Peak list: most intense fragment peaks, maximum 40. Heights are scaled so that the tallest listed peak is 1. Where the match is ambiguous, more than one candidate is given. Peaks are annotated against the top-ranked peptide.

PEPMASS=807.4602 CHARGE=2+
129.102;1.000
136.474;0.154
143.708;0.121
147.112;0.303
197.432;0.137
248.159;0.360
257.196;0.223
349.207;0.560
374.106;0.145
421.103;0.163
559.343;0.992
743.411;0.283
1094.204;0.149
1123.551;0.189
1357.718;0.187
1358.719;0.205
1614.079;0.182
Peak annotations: 147.112: y1 +K | 248.159: y2 +T | 349.207: y3 +T | 559.343: y5 +PI | 1357.718: y12 | 743.411: y13^2 +K | 257.196: b2 +KK | 129.102: y1-H2O | 1358.719: y12 13C
Assignment: KKELDDVVQPITTK
Probability correct: 0.90
Mods: none; Intensity explained: 77%; Neutral mass: 1612.906 Da

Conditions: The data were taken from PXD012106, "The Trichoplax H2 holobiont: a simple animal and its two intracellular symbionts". The sample is from Trichoplax sp. H2. Metaproteomics of whole Trichoplax H2 animals hosting two intracellular bacterial symbionts. Pooled samples of 10 or 30 individuals were analysed to characterise symbiont physiology. No experimental contrast between conditions is designed. Conditions of this sample: material: whole animals. The proteins were cleaved with trypsin. Instrument and fragmentation method: Q Exactive, HCD.